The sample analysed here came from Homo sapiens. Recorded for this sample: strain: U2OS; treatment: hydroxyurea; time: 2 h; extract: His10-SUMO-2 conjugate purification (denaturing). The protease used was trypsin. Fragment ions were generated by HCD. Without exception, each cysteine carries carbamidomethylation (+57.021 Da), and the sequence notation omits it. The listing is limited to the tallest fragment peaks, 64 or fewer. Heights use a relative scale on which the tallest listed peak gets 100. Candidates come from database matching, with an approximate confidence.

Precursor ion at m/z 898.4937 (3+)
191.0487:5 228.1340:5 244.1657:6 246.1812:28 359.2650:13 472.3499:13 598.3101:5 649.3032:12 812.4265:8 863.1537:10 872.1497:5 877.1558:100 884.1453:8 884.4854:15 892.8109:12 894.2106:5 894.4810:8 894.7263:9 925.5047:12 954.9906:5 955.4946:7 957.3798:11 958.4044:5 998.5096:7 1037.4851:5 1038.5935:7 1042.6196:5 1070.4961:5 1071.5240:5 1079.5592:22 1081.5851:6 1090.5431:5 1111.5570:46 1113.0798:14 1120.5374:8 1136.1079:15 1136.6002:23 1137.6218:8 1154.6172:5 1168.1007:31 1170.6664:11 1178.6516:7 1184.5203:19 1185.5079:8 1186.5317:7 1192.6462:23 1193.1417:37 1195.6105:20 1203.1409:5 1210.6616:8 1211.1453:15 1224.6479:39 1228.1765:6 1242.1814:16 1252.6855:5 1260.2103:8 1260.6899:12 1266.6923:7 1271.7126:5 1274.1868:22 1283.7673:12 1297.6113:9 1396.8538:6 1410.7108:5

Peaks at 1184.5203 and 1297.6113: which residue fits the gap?
Observed difference: 113.0910. Matching residue: leucine or isoleucine (L/I). Residue mass: 113.0841.

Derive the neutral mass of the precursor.
First m/z − 1.00728, then × 3: 2692.459 Da.

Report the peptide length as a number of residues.
The peptide has 22 residues.

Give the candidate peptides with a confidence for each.
1. (carb)-M(ox)VSRCTYLNILLQTRSPEILVK [fairly confident]

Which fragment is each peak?
191.0487 is b1; 246.1812 is y2; 359.2650 is y3; 472.3499 is y4; 649.3032 is b10²⁺; 877.1558 is parent-CH4SO³⁺; 892.8109 is parent-NH3³⁺; 954.9906 is b15²⁺; 955.4946 is b15²⁺ iso1; 957.3798 is b7; 998.5096 is b16²⁺; 1042.6196 is y9; 1111.5570 is b18²⁺; 1168.1007 is b19²⁺; 1184.5203 is b9; 1224.6479 is b20²⁺; 1274.1868 is b21²⁺; 1283.7673 is y11; 1297.6113 is b10; 1396.8538 is y12